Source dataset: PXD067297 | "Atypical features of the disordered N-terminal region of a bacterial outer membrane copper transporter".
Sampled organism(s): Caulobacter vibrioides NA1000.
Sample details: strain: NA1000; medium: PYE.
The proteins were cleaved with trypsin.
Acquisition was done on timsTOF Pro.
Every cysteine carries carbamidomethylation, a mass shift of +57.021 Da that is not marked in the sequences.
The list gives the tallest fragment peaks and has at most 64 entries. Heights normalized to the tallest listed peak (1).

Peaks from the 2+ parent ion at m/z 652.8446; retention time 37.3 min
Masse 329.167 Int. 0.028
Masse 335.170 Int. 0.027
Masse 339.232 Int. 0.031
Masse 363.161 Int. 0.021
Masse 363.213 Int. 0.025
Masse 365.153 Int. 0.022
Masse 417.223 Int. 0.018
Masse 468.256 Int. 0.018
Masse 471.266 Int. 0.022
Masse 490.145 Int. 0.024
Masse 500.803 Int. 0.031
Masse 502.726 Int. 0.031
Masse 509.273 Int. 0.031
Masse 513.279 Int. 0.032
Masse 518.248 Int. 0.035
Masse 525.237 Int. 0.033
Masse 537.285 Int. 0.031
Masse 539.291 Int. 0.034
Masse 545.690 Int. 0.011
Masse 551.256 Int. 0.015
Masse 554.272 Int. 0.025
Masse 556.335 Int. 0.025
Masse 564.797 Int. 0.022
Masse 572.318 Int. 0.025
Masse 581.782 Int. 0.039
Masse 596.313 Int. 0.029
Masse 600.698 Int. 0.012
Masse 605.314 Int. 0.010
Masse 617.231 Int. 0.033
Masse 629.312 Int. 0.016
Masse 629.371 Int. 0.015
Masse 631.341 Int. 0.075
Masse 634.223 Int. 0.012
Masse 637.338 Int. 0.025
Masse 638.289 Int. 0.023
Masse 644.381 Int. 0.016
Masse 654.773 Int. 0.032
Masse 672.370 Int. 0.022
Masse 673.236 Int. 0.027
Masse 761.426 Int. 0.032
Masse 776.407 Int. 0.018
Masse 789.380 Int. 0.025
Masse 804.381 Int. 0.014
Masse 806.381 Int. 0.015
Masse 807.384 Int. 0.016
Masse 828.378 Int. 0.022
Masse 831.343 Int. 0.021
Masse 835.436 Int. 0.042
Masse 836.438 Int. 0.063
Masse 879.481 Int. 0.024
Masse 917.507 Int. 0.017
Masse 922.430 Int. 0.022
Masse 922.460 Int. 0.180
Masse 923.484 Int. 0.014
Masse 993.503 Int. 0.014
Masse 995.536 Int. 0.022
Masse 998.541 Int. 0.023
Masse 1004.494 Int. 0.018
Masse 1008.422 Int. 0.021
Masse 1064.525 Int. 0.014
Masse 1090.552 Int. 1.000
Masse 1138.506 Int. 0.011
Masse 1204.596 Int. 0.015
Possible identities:
- TIPASGFLVEDR	confident
Modifications: none
Elemental formula: C58H93N15O19
Calculated monoisotopic mass: 1303.6772 Da
From protein: Glutathione S-transferase (CCNA_02167, A0A0H3C9Q2)
Residues: 145-156
Organism: Caulobacter vibrioides
Precursor neutral mass: 1303.675 Da
Peak assignments: [(518.25, "y4"), (631.34, "y5"), (835.44, "y7"), (922.46, "y8"), (993.50, "y9"), (1090.55, "y10"), (509.27, "b6-H2O")]